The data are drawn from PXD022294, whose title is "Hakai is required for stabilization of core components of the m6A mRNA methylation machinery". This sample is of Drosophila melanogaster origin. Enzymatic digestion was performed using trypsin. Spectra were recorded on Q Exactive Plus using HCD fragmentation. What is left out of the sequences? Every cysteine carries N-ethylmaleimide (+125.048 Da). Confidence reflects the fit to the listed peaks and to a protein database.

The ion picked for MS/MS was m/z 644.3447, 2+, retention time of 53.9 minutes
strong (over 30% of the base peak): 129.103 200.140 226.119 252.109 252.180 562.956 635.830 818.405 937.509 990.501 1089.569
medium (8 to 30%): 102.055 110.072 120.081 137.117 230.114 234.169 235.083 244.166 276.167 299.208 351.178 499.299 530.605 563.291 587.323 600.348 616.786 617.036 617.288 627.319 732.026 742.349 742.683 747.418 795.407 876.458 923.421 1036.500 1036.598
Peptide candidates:
  NHVDITENIPK(+8.01)	99%
Chemical formula: C49[13C]6H90N14[15N]2O19
Calculated monoisotopic mass: 1286.6710 Da
Precursor mass error: +3.0 ppm
Share of listed intensity explained: 40%
Cleavages seen: 5 of 10
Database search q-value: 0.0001
Organism: Drosophila melanogaster
Measured neutral mass: 1286.675 Da
Residues the ladder does not order: D4-N8, P10-K11
Peak labels: {"252.18": "y2", "252.11": "b2", "635.83": "precursor-NH3^2", "937.51": "y8", "235.08": "b2-NH3", "351.18": "b3", "923.42": "b8", "587.32": "y10^2", "1036.50": "b9", "234.17": "y2-H2O", "110.07": "H immonium", "102.06": "E immonium", "137.12": "y1-H2O"}